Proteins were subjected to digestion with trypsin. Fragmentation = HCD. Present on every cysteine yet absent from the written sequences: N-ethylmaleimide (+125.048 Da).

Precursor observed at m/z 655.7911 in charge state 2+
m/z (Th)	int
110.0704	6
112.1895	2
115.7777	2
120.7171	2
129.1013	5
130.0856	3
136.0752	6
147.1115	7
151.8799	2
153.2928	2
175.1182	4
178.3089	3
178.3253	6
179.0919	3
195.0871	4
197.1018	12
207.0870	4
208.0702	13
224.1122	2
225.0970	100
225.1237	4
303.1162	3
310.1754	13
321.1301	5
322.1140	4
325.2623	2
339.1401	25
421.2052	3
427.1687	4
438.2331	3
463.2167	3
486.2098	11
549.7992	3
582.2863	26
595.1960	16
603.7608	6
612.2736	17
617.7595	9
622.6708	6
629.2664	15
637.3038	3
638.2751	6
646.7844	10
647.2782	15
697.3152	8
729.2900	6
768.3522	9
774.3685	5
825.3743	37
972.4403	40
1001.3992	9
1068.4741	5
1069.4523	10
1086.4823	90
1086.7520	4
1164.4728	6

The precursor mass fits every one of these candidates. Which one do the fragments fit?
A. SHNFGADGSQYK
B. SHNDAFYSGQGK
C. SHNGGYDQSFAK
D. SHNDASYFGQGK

A, which is SHNFGADGSQYK.

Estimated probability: 99%
Interpreted peaks: 225.0970 -> b2+, 1086.4823 -> y10+, 972.4403 -> y9+, 825.3743 -> y8+, 582.2863 -> y5+, 339.1401 -> b3+, 612.2736 -> y11++, 647.2782 -> parent-NH3++, 310.1754 -> y2+, 197.1018 -> a2+, 486.2098 -> b4+, 1069.4523 -> y10-NH3+, 646.7844 -> parent-H2O++, 768.3522 -> y7+, 1001.3992 -> b10+, 697.3152 -> y6+, 147.1115 -> y1+, 729.2900 -> b7+, 603.7608 -> y11-NH3++, 1164.4728 -> b11+, 110.0704 -> imm H, 136.0752 -> imm Y, 321.1301 -> b3-H2O+, 129.1013 -> y1-H2O+, 1068.4741 -> y10-H2O+, 322.1140 -> b3-NH3+, 207.0870 -> b2-H2O+, 421.2052 -> y3-NH3+, 130.0856 -> y1-NH3+, 438.2331 -> y3+